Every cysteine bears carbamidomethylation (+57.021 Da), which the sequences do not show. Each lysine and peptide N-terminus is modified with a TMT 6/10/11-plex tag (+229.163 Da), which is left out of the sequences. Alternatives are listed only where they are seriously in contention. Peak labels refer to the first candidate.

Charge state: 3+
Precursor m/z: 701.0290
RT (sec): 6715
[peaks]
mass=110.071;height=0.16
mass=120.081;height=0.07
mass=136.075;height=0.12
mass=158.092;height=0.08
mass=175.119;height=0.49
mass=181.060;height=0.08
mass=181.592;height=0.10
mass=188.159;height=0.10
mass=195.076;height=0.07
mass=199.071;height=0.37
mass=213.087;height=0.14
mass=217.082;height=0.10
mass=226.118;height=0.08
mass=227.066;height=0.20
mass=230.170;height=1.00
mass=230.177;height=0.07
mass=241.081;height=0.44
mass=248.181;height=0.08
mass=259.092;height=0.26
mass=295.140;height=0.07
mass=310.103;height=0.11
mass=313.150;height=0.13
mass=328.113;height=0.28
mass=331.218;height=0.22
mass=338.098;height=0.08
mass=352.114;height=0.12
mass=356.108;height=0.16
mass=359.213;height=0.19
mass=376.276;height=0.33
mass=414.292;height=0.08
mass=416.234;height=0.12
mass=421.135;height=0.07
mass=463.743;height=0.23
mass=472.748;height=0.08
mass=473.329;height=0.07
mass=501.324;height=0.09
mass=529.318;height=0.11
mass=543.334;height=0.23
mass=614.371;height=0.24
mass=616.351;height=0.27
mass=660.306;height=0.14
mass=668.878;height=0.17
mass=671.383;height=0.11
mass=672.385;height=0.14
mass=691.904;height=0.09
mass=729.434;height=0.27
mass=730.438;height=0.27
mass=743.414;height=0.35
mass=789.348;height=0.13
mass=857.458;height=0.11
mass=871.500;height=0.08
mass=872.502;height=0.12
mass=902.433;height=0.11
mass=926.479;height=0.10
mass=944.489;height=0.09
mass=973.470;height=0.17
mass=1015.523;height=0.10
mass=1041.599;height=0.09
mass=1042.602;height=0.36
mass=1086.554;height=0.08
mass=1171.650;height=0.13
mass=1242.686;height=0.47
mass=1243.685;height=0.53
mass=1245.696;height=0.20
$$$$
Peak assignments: 175.119 -> y1 +R; 660.306 -> y5; 789.348 -> y6 +E; 902.433 -> y7 +L; 973.470 -> y8 +A; 1086.554 -> y9 +L; 414.292 -> b2 +AL; 543.334 -> b3 +E; 614.371 -> b4 +A; 743.414 -> b5 +E; 857.458 -> b6 +N; 944.489 -> b7 +S; 1015.523 -> b8 +A; 158.092 -> y1-NH3; 926.479 -> b7-H2O; 230.170 -> tag ion
Possible sequences: {"ALEAENSALALENENQR": "confident"}
Mods: only the fixed ones
Elemental formula: C84[13C]4H146N25[15N]O33
Share of listed intensity explained: 30%
Measured neutral mass: 2100.065 Da
Looks chimeric with: EGLSLPSQLAR/2 at m/z 700.41, with 416.234 -> b2; 529.318 -> b3; 616.351 -> b4; 671.383 -> y6; 729.434 -> b5; 871.500 -> y8; 1041.599 -> y10

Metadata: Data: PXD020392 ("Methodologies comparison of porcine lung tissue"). The biological source of the sample is Sus scrofa domesticus. Sample conditions: material: lung tissue; tmt mix: control and hydrogen sulfide inhalation lung samples; fraction: fraction 4. Proteolysis: trypsin. Peptides were fragmented with HCD and the spectra were recorded on Orbitrap Fusion Lumos.